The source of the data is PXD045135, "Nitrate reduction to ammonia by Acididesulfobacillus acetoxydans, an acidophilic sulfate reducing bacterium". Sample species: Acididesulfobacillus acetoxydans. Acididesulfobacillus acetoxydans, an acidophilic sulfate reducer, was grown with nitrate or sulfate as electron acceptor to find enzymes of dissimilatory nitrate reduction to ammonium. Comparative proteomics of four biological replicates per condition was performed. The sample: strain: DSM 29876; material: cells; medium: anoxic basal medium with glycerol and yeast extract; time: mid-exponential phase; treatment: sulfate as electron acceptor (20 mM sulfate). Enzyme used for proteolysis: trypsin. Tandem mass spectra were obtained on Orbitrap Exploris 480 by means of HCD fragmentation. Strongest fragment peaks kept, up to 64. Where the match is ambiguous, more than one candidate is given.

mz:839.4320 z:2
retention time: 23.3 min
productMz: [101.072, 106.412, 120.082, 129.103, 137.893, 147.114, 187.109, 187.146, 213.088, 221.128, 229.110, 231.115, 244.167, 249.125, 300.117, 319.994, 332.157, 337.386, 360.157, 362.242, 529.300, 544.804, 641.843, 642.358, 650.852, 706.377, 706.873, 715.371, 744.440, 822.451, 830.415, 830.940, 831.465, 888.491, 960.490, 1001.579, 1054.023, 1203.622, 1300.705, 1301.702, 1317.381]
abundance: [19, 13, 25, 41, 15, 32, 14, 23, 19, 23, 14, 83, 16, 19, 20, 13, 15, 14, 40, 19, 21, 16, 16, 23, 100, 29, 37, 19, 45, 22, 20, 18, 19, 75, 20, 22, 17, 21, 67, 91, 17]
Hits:
1) FTEPDSLGSPVWSKK: 0.99
Formula: C77H116N18O24; Theoretical neutral mass: 1676.8410 Da; Bond coverage: 10 of 14; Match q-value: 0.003; Protein match: Adenylyl-sulfate reductase (DEACI_0464, A0A8S0Y1R2); Taxon: Acididesulfobacillus acetoxydans; Observed mass: 1676.849 Da; Peptide ends: one end was not made by the enzyme; Order taken from the database: F1-T2, P10-W12, S13-K14
Fragment assignments: y1 at 147.114 | y3 at 362.242 | y6 at 744.440 | y7 at 831.465 | y8 at 888.491 | y9 at 1001.579 | y10++ at 544.804 | y11 at 1203.622 | y12 at 1300.705 | y12++ at 650.852 | y13++ at 715.371 | b2 at 249.125 | y1-H2O at 129.103 | y12-H2O++ at 641.843 | y13-H2O++ at 706.377 | b2-H2O at 231.115 | b3-H2O at 360.157 | a2 at 221.128 | precursor-H2O++ at 830.415 | PD internal at 213.088 | PDS internal at 300.117 | imm F at 120.082 | y13-H2O++ iso1 at 706.873 | y12 iso1 at 1301.702